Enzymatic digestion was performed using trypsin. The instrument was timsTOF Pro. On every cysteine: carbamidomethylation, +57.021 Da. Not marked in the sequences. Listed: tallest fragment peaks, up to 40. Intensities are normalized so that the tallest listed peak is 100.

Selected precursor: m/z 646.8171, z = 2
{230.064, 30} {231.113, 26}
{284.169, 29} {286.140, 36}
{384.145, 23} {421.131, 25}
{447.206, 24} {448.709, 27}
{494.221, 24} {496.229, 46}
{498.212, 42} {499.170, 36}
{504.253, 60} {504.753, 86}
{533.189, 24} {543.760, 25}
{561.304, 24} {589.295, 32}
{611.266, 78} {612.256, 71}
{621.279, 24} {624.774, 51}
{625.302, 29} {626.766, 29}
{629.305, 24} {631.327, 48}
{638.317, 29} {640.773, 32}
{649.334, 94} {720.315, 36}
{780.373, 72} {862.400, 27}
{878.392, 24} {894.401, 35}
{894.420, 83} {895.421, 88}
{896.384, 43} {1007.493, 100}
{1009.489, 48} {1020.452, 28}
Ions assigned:
- 284.17: y2
- 286.14: b3
- 496.23: b9-H2O^2
- 504.25: y8^2
- 589.30: y10^2
- 631.33: y5-H2O
- 638.32: precursor-NH3^2
- 649.33: y5
- 780.37: y6
- 878.39: b8-H2O
- 894.42: y7
- 895.42: y7+i
- 896.38: b8
- 1007.49: y8
- 1009.49: b9
ID: DGIINMHDLHK
Confidence: high
Error: -11.3 ppm; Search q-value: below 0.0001; Order taken from the database: G2-I3, H7-D8, H10-K11